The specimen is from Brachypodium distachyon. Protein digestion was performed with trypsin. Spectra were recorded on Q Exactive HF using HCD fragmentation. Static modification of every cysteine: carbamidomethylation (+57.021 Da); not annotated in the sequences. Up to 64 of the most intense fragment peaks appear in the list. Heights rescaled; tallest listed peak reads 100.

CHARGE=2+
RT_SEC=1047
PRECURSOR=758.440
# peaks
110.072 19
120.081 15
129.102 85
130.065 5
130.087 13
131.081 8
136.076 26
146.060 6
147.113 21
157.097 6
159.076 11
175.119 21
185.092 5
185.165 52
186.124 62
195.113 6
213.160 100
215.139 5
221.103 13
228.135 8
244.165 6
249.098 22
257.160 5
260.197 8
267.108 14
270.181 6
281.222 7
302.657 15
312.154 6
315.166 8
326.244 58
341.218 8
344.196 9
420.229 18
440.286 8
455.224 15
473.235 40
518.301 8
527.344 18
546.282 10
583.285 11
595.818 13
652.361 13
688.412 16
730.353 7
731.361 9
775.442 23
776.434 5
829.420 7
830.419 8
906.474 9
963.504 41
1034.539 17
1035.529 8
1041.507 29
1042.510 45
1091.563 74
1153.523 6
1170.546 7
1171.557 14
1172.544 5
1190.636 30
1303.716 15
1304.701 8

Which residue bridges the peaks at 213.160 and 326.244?
Observed difference: 113.084. Matching residue: leucine or isoleucine (L/I). Residue mass: 113.084.

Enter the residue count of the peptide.
Peptide length = 16 residues.

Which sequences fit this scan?
  VIIVGAGMSGISAGKR - very high, 99%

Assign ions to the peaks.
internal-VG-CO: 129.102
internal-SA-CO: 131.081
internal-VG: 157.097
internal-SA: 159.076
y1: 175.119
a2: 185.165
internal-GK: 186.124
b2: 213.160
internal-VGA: 228.135
internal-AGK: 257.160
internal-IVG: 270.181
b3: 326.244
internal-IVGA: 341.218
y5: 518.301
y12(2+): 546.282
y13(2+): 595.818
y14(2+): 652.361
y7: 688.412
y8: 775.442
y9: 906.474
y10: 963.504
y11: 1034.539
y12: 1091.563
y13: 1190.636
y14: 1303.716